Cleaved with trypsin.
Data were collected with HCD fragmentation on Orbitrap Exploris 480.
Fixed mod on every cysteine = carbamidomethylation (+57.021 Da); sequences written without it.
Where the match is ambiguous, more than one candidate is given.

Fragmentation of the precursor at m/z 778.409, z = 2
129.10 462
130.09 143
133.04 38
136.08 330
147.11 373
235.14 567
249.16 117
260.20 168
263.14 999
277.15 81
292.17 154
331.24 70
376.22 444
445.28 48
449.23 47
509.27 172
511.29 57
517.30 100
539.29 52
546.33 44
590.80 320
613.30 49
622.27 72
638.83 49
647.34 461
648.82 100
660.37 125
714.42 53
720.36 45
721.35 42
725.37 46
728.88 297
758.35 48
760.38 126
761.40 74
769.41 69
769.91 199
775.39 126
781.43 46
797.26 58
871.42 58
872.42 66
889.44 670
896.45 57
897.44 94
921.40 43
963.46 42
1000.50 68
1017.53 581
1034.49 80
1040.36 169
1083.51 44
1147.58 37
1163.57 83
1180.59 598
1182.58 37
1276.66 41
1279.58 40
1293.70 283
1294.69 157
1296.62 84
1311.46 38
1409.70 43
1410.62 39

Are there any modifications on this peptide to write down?
No, there is none to report.

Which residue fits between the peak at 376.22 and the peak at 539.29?
Difference 163.07, in line with tyrosine (Y) (residue mass 163.06).

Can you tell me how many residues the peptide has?
13 residues long.

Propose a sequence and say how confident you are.
VYLYKNDNTNALK
Confidence: 0.99

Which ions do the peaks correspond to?
| m/z | ion |
|---|---|
| 147.11 | y1 |
| 260.20 | y2 |
| 445.28 | y4 |
| 546.33 | y5 |
| 660.37 | y6 |
| 775.39 | y7 |
| 889.44 | y8 |
| 1017.53 | y9 |
| 509.27 | y9^2 |
| 1180.59 | y10 |
| 590.80 | y10^2 |
| 647.34 | y11^2 |
| 728.88 | y12^2 |
| 263.14 | b2 |
| 376.22 | b3 |
| 539.29 | b4 |
| 781.43 | b6 |
| 896.45 | b7 |
| 1296.62 | b11 |
| 648.82 | b11^2 |
| 1409.70 | b12 |
| 129.10 | y1-H2O |
| 130.09 | y1-NH3 |
| 871.42 | y8-H2O |
| 872.42 | y8-NH3 |
| 1000.50 | y9-NH3 |
| 1163.57 | y10-NH3 |
| 1276.66 | y11-NH3 |
| 638.83 | y11-NH3^2 |
| 720.36 | y12-NH3^2 |
| 1279.58 | b11-NH3 |
| 235.14 | a2 |
| 511.29 | a4 |
| 249.16 | int. YL-CO |
| 277.15 | int. YL |
| 292.17 | int. YK |
| 136.08 | Y immonium |

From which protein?
RagB/SusD family nutrient uptake outer membrane protein (DWX27_19525, A0AAQ0RR61, Bacteroides intestinalis), residues 226 to 238 (shared; other genes: 2).

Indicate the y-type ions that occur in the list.
y1, y2, y4, y5, y6, y7, y8, y9, y10, y11 and y12.